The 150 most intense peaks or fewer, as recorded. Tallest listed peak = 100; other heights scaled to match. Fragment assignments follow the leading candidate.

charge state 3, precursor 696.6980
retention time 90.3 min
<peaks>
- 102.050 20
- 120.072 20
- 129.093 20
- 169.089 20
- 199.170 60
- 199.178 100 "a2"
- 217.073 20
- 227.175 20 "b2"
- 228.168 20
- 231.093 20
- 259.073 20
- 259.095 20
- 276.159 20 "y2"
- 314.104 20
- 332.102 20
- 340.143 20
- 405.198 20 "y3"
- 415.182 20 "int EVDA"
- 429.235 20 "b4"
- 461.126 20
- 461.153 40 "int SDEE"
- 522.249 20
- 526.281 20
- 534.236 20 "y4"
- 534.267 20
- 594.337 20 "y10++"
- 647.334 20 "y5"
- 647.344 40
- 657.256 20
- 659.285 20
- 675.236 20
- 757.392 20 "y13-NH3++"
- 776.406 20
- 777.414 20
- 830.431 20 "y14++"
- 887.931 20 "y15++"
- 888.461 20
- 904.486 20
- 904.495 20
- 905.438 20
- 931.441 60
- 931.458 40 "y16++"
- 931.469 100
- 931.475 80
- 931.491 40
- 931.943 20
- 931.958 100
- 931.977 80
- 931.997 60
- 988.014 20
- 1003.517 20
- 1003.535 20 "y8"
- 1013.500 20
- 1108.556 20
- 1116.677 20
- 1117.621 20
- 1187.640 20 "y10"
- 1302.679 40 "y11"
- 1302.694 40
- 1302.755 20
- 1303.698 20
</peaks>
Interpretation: LLSDEEVDALVKEIEEEK
Chance of being right: 0.99
PTMs: none
Molecular formula: C90H150N20O36
Calculated monoisotopic mass: 2087.0522 Da
Intensity explained: 26%
Bonds covered: 10 of 17
Organism: Chlamydomonas reinhardtii
Observed mass: 2087.072 Da

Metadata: The sample was sourced from Chlamydomonas reinhardtii. Digested with trypsin. Spectra were acquired on TripleTOF 5600.